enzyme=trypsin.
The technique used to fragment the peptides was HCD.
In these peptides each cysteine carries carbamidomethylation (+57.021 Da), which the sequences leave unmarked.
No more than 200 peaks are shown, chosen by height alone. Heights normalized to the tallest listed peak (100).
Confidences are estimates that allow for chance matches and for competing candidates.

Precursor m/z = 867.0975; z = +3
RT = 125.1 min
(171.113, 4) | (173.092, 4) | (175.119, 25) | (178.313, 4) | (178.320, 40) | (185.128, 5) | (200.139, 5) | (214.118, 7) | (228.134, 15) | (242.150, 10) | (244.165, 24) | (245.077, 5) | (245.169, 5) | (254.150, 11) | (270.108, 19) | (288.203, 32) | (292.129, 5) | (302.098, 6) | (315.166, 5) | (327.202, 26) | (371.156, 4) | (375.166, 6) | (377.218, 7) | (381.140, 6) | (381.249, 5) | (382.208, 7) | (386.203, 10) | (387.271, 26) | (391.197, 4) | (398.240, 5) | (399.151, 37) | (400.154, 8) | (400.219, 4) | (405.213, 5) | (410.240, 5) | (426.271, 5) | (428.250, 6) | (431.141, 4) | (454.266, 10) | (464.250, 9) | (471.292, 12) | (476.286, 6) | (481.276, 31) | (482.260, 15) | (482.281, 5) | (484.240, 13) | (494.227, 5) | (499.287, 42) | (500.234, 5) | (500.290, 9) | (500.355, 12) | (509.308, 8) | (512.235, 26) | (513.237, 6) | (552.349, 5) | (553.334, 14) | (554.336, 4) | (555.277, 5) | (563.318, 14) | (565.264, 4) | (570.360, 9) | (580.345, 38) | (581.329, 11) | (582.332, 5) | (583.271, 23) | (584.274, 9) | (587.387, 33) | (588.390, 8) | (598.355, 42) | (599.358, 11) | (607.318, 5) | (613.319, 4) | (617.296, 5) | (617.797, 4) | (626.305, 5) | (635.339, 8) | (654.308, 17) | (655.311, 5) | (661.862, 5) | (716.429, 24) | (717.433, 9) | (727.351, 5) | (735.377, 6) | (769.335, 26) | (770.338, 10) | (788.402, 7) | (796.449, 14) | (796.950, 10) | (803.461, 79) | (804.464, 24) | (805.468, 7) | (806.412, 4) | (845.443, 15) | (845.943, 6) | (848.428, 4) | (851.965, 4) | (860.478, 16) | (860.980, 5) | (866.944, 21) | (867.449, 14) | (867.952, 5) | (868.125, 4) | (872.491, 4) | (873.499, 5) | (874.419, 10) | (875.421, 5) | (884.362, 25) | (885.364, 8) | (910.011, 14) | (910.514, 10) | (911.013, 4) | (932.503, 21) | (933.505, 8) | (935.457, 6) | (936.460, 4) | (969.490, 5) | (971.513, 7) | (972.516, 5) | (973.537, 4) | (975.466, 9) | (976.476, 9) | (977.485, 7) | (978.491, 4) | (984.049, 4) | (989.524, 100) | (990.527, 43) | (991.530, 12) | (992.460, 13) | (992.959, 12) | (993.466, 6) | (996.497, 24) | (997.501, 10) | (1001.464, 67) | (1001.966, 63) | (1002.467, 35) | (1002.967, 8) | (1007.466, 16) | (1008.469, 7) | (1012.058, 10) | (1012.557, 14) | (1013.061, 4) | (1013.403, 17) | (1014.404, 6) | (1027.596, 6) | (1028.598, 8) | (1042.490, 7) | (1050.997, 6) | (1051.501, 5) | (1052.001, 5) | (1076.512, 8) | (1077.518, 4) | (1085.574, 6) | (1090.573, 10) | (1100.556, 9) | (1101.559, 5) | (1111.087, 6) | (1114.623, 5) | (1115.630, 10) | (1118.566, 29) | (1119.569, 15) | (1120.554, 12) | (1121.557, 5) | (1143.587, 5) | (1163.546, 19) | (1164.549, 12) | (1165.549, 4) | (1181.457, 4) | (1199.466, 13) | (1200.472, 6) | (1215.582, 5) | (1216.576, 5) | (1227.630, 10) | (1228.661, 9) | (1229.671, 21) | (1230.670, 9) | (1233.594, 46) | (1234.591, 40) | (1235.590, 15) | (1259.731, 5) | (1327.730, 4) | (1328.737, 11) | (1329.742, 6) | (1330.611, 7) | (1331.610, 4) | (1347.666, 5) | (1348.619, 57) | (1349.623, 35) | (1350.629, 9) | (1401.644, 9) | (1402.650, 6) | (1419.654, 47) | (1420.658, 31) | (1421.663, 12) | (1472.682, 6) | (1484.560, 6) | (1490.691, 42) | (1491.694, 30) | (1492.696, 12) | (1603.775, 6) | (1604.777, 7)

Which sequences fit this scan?
ATVNLVPGDEIAADDEGESESLVLR (high)

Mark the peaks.
b2 at 173.092 | y1 at 175.119 | int(IA) at 185.128 | int(NL-CO) at 200.139 | int(VN) at 214.118 | int(NL) at 228.134 | a3 at 244.165 | int(DE) at 245.077 | a3 13C at 245.169 | b3-H2O at 254.150 | int(PGD) at 270.108 | y2 at 288.203 | int(GDE) at 302.098 | int(TVN) at 315.166 | int(VNL) at 327.202 | b4 at 386.203 | y3 at 387.271 | int(PGDE) at 399.151 | int(PGDE) 13C at 400.154 | int(VNLV) at 426.271 | int(TVNL) at 428.250 | int(ADDE) at 431.141 | a5 at 471.292 | b5-H2O at 481.276 | b5-NH3 at 482.260 | b5-H2O 13C at 482.281 | b5 at 499.287 | b5 13C at 500.290 | y4 at 500.355 | int(PGDEI) at 512.235 | int(PGDEI) 13C at 513.237 | y5-NH3 at 570.360 | b6-H2O at 580.345 | b6-NH3 at 581.329 | b6-NH3 13C at 582.332 | int(PGDEIA) at 583.271 | int(PGDEIA) 13C at 584.274 | y5 at 587.387 | y5 13C at 588.390 | b6 at 598.355 | b6 13C at 599.358 | y11 2+ at 617.296 | y11 2+ 13C at 617.797 | y6 at 716.429 | y6 13C at 717.433 | y7 at 803.461 | y7 13C at 804.464 | y7 13C2 at 805.468 | y8 at 932.503 | y8 13C at 933.505 | y9-H2O at 971.513 | y9-H2O 13C at 972.516 | y9 at 989.524 | y9 13C at 990.527 | y9 13C2 at 991.530 | y19-H2O 2+ at 992.460 | y19-H2O 2+ 13C at 992.959 | y19-H2O 2+ 13C2 at 993.466 | b10 at 996.497 | b10 13C at 997.501 | y19 2+ at 1001.464 | y19 2+ 13C at 1001.966 | y19 2+ 13C2 at 1002.467 | y19 2+ 13C3 at 1002.967 | y20-NH3 2+ at 1042.490 | y20 2+ at 1050.997 | y20 2+ 13C at 1051.501 | y20 2+ 13C2 at 1052.001 | y10-H2O at 1100.556 | y10-H2O 13C at 1101.559 | y10 at 1118.566 | y10 13C at 1119.569 | y11-H2O at 1215.582 | y11-NH3 at 1216.576 | y11 at 1233.594 | y11 13C at 1234.591 | y11 13C2 at 1235.590 | y12-H2O at 1330.611 | y12-H2O 13C at 1331.610 | y12 at 1348.619 | y12 13C at 1349.623 | y12 13C2 at 1350.629 | y13-H2O at 1401.644 | y13-H2O 13C at 1402.650 | y13 at 1419.654 | y13 13C at 1420.658 | y13 13C2 at 1421.663 | y14-H2O at 1472.682 | y14 at 1490.691 | y14 13C at 1491.694 | y14 13C2 at 1492.696 | y15 at 1603.775 | y15 13C at 1604.777

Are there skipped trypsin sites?
No missed sites.

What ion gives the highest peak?
At m/z 989.524: y9, corresponding to the last 9 residues (GESESLVLR), charge 1+.

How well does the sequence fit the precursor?
The expected m/z is 867.0960, making the error +1.8 ppm.